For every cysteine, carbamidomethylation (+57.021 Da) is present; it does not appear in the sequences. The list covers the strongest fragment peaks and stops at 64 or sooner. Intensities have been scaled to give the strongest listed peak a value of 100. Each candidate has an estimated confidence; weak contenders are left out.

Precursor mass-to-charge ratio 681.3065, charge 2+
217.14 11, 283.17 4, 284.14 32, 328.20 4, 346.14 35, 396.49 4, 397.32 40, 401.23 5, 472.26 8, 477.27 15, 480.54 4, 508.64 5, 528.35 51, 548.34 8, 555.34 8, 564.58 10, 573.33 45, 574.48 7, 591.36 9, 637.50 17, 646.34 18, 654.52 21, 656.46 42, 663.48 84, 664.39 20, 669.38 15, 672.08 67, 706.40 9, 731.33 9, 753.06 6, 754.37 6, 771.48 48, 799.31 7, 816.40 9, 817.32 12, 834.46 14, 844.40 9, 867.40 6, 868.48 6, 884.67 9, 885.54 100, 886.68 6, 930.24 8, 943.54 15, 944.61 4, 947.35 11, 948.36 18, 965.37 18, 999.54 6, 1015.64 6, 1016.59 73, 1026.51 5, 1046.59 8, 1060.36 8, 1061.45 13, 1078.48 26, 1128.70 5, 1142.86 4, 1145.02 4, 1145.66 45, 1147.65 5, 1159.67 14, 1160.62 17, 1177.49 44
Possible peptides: {"SEEMNDQMLVR(+10.01)": "firm, 99%"}
Elemental formula: C47[13C]6H90N12[15N]4O21S2; Mass error: -0.4 ppm; Cleavages seen: 9 of 10
Explained peaks:
217.14  b2
284.14  y2
328.20  b3-H2O
346.14  b3
397.32  y3
477.27  b4
528.35  y4
573.33  y9^2
591.36  b5
656.46  y5
672.08  precursor-H2O^2
706.40  b6
754.37  y6-NH3
771.48  y6
816.40  b7-H2O
817.32  b7-NH3
834.46  b7
867.40  y7-H2O
868.48  y7-NH3
885.54  y7
886.68  y7 13C
947.35  b8-H2O
948.36  b8-NH3
965.37  b8
999.54  y8-NH3
1016.59  y8
1061.45  b9-NH3
1078.48  b9
1128.70  y9-NH3
1145.66  y9
1160.62  b10-NH3
1177.49  b10

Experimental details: The sample under study is from Staphylococcus aureus subsp. aureus str. Newman. The proteins underwent trypsin digestion. MS2 resolution: low (0.5 m/z tolerance).